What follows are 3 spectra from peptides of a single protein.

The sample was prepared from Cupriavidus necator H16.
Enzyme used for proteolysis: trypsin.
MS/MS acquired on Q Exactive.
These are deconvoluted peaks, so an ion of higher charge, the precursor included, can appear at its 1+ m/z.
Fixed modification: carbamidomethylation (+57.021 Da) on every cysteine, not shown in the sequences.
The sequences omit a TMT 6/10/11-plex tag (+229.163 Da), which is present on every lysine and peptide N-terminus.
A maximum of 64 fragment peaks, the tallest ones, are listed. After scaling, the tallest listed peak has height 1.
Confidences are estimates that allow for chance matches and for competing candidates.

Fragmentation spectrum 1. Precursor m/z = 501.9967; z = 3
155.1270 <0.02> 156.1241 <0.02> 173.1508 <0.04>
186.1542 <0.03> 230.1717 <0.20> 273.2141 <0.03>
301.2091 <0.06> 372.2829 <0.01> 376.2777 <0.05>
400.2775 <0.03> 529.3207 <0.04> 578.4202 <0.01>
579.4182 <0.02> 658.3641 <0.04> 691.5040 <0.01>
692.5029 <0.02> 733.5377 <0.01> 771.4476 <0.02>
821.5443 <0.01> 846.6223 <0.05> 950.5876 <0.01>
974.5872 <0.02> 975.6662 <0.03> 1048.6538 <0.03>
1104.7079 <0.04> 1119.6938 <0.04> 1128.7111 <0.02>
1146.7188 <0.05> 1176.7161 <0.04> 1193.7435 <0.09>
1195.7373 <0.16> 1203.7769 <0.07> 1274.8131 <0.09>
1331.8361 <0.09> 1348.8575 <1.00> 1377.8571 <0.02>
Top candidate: AVEELKK (99%)
Annotation: y1 = 376.28 | y2 = 733.54 | y3 = 846.62 | y4 = 975.67 | y5 = 1104.71 | y6 = 1203.78 | b1 = 301.21 | b2 = 400.28 | b3 = 529.32 | b4 = 658.36 | b5 = 771.45 | b6 = 1128.71 | a1 = 273.21 | a2 = 372.28 | cleaved tag = 230.17

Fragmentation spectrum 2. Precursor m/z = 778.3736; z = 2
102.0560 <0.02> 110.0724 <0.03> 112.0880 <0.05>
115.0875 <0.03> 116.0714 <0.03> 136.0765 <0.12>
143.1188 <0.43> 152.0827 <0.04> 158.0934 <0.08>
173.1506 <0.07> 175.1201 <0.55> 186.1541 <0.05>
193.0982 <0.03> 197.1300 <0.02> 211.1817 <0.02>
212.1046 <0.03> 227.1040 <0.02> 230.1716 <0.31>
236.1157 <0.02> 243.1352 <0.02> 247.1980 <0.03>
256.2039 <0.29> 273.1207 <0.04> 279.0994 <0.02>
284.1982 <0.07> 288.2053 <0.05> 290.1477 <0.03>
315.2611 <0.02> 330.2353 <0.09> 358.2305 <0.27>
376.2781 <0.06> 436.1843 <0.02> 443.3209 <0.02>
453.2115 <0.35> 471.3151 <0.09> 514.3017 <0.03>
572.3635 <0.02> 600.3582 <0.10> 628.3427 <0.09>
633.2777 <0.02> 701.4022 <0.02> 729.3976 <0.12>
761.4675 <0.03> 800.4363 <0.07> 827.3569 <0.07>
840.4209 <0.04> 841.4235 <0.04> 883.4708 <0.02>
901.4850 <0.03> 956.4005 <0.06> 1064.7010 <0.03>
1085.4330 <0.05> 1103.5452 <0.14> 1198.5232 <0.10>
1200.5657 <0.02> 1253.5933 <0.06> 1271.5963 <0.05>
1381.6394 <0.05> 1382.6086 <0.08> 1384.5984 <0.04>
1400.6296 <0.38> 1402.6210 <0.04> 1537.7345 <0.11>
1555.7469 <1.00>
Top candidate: QIEEATSDYDR (99%)
Annotation: y1 = 175.12 | y2 = 290.15 | y3 = 453.21 | y7 = 827.36 | y8 = 956.40 | y9 = 1085.43 | y10 = 1198.52 | b1 = 358.23 | b2 = 471.32 | b3 = 600.36 | b4 = 729.40 | b5 = 800.44 | b6 = 901.49 | b8 = 1103.55 | b10 = 1381.64 | y1-NH3 = 158.09 | y2-NH3 = 273.12 | y3-NH3 = 436.18 | b6-H2O = 883.47 | a1 = 330.24 | a2 = 443.32 | a3 = 572.36 | a4 = 701.40 | precursor = 1555.75 | Imm-E = 102.06 | Imm-R-NH3 = 112.09 | Imm-Y = 136.08 | cleaved tag = 230.17

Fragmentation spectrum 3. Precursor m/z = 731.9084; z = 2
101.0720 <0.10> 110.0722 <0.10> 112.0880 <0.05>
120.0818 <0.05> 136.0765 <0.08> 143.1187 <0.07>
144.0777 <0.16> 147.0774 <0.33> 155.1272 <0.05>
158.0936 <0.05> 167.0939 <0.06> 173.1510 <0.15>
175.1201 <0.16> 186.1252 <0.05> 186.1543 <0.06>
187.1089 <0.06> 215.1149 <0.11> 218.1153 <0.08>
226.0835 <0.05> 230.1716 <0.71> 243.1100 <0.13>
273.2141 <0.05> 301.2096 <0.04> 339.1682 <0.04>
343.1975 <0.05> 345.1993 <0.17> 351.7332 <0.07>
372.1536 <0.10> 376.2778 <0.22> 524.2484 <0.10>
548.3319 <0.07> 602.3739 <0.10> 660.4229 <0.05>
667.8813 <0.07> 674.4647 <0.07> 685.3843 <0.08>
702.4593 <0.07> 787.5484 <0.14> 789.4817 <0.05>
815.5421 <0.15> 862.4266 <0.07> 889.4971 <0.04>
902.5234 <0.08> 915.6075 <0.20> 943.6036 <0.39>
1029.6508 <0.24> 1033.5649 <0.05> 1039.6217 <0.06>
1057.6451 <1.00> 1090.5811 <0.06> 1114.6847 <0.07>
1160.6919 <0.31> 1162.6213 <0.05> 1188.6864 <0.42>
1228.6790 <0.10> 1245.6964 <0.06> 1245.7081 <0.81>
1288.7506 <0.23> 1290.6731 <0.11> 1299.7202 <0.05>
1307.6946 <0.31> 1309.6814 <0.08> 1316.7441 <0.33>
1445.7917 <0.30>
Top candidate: DKLQNMGAQ (99%)
Annotation: y1 = 147.08 | y2 = 218.12 | b1 = 345.20 | b2 = 702.46 | b3 = 815.54 | b4 = 943.60 | b5 = 1057.65 | b6 = 1188.69 | b7 = 1245.71 | b8 = 1316.74 | b7-NH3 = 1228.68 | b8-NH3 = 1299.72 | a2 = 674.46 | a3 = 787.55 | a4 = 915.61 | a5 = 1029.65 | a6 = 1160.69 | a8 = 1288.75 | int QN-CO = 215.11 | int QN = 243.11 | Imm-Q = 101.07 | cleaved tag = 230.17

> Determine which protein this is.
Chaperonin GroEL (groEL, Q0KDR7).

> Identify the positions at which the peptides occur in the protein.
DKLQNMGAQ (64-72), AVEELKK (127-133), QIEEATSDYDR (352-362).

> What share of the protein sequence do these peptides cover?
covered=27; length=547 residues; coverage=5%